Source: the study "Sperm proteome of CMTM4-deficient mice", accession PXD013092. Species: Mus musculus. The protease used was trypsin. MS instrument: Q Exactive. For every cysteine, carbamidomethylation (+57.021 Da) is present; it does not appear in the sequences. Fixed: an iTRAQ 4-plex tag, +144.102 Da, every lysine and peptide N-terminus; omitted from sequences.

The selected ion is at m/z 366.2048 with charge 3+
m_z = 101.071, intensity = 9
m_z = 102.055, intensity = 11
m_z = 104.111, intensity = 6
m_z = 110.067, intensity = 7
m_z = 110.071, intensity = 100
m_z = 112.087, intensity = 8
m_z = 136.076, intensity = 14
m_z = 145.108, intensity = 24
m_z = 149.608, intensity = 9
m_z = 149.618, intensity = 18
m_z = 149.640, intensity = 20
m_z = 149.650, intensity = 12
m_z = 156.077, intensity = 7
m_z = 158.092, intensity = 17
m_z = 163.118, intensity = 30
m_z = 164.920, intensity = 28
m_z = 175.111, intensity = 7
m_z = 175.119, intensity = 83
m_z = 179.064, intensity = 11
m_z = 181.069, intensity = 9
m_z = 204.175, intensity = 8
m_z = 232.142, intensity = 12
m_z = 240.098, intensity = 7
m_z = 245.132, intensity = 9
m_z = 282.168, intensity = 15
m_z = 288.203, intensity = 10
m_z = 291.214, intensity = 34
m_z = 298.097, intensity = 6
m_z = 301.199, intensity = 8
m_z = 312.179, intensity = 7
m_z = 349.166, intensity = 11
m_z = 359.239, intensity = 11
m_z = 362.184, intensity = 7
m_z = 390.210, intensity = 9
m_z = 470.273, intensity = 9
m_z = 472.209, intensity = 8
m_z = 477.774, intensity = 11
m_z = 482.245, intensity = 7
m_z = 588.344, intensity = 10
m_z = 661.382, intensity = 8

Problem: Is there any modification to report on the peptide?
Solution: No, nothing to report.

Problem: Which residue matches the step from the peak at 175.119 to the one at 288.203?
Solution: A residue mass of 113.084, that of leucine or isoleucine (L/I), matches the observed gap of 113.084.

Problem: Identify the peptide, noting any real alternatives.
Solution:
- HAEQQALR (confident)

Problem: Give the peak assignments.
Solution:
  101.07 immonium Q
  102.06 immonium E
  110.07 immonium H
  112.09 immonium R-NH3
  145.11 cleaved tag
  158.09 y1-NH3
  175.12 y1
  282.17 b1
  288.20 y2
  359.24 y3
  470.27 y4-NH3
  482.25 b3

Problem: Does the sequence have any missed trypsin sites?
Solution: No site was missed.

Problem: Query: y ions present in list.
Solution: y1, y2 and y3.

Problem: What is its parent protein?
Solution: Histone-arginine methyltransferase CARM1 (Carm1, Q9WVG6), residues 51 to 58.